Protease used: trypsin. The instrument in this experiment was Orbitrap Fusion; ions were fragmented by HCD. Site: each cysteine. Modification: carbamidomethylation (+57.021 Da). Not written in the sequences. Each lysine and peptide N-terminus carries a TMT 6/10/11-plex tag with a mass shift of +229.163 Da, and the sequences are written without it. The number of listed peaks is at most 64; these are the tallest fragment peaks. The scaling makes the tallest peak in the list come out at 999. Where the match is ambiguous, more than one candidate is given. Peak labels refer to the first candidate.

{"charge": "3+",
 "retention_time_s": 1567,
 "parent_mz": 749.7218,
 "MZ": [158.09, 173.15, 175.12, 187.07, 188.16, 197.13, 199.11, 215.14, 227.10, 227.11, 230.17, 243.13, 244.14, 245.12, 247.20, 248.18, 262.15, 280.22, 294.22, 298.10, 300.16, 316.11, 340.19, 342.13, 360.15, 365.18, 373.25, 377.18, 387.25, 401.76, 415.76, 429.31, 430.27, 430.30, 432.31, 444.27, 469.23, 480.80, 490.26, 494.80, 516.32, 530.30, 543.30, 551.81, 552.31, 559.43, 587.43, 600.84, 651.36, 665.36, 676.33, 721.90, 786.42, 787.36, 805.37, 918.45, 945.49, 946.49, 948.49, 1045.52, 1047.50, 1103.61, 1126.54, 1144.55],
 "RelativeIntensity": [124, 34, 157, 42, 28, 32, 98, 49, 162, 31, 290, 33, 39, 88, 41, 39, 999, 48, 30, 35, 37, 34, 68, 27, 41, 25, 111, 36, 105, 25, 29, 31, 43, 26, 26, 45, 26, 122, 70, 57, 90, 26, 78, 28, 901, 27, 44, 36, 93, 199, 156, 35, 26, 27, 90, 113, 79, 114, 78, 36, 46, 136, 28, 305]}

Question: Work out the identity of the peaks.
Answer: 175.12 is y(1) +R; 262.15 is y(2) +S; 377.18 is y(3) +D; 490.26 is y(4) +L; 676.33 is y(6) +GE; 805.37 is y(7) +E; 918.45 is y(8) +L; 1047.50 is y(9) +E; 1144.55 is y(10) +P; 587.43 is b(1) +K; 294.22 is b(1) 2+; 387.25 is b(3) 2+ +GE; 415.76 is b(4) 2+ +G; 444.27 is b(5) 2+ +G; 494.80 is b(6) 2+ +T; 1103.61 is b(7) +D; 552.31 is b(7) 2+; 600.84 is b(8) 2+ +P; 665.36 is b(9) 2+ +E; 721.90 is b(10) 2+ +L; 786.42 is b(11) 2+ +E; 158.09 is y(1)-NH3; 244.14 is y(2)-H2O; 245.12 is y(2)-NH3; 360.15 is y(3)-NH3; 787.36 is y(7)-H2O; 1126.54 is y(10)-H2O; 543.30 is b(7)-H2O 2+; 559.43 is a(1); 187.07 is GE internal; 199.11 is PE-CO internal; 215.14 is EL-CO internal; 227.10 is PE internal; 243.13 is EL internal; 298.10 is EGE-H2O internal; 300.16 is LEG internal; 316.11 is EGE internal; 340.19 is PEL internal; 342.13 is DPE internal; 469.23 is PELE internal; 230.17 is tag ion

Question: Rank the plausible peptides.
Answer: KGEGGTDPELEGELDSR
Match confidence: 0.99

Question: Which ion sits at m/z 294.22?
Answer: m/z 294.22 corresponds to b(1) 2+, i.e. the first residue (K), charge 2+.